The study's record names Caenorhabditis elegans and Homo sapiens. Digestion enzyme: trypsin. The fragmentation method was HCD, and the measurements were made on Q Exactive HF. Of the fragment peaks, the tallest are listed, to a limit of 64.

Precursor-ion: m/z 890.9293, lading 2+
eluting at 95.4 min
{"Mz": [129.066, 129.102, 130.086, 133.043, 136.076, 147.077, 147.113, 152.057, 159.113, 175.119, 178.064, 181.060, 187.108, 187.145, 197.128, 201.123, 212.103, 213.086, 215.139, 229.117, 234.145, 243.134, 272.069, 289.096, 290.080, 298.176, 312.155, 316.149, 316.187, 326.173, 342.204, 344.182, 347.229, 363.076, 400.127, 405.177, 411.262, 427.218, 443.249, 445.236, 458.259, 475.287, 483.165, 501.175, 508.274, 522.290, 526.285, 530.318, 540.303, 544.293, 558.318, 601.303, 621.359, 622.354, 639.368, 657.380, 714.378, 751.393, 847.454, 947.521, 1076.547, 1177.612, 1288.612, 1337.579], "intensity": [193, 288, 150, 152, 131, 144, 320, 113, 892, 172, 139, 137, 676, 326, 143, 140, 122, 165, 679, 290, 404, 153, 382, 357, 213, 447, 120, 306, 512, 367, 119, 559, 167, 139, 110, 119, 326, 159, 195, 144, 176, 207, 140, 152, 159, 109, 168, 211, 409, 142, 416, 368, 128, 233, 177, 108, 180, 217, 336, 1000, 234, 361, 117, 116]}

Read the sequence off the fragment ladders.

Precursor m/z = 890.9293, charge = 2+, neutral mass = 1779.844 Da.

Reading from the C-terminal end, the y series starts at water plus a proton (19.018):
y1 147.113: +128.095 = K
y2 234.145: +87.032 = S
y3 347.229: +113.084 = L/I
y4 475.287: +128.058 = Q
y5 622.354: +147.067 = F
y6 751.393: +129.039 = E
y8 947.521: +196.128 = a gap that may be P + V (this step gives no order)
y9 1076.547: +129.026 = E
y10 1177.612: +101.065 = T
From the end of the y ladder to the whole peptide (MH+): 603.24 = a stretch of undetermined residues

The b series goes from the N-terminus, and its starting value is a proton (1.007):
b2 187.108: +186.101 = a gap that may be S + V (this step gives no order)
b3 316.149: +129.041 = E

The complement of y 1177.612 lies 288.10 from b 316.149: a gap that may be C(+57.02) + Q (this step gives no order)

So far the sequence reads [186.101 Da]E[288.10 Da]TE[196.128 Da]EFQLSK, with masses in place of the unread parts. L stands for leucine or isoleucine, which have the same mass.

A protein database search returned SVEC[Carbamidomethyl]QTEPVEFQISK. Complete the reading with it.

- SV: calculated 186.100, observed 186.101
- C[Carbamidomethyl]Q: calculated 288.089, observed 288.10
- PV: calculated 196.121, observed 196.128
Calculated mass 1779.835 Da; observed 1779.844 Da.

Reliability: firm
Ions assigned:
129.102 y1-H2O
130.086 y1-NH3
133.043 immonium C(cam)
147.113 y1
159.113 a2
187.108 b2
234.145 y2
316.149 b3
326.173 internal EPV
347.229 y3
405.177 internal EFQ
427.218 internal TEPV
458.259 y4-NH3
475.287 y4
622.354 y5
714.378 internal PVEFQI
751.393 y6
947.521 y8
1076.547 y9
1177.612 y10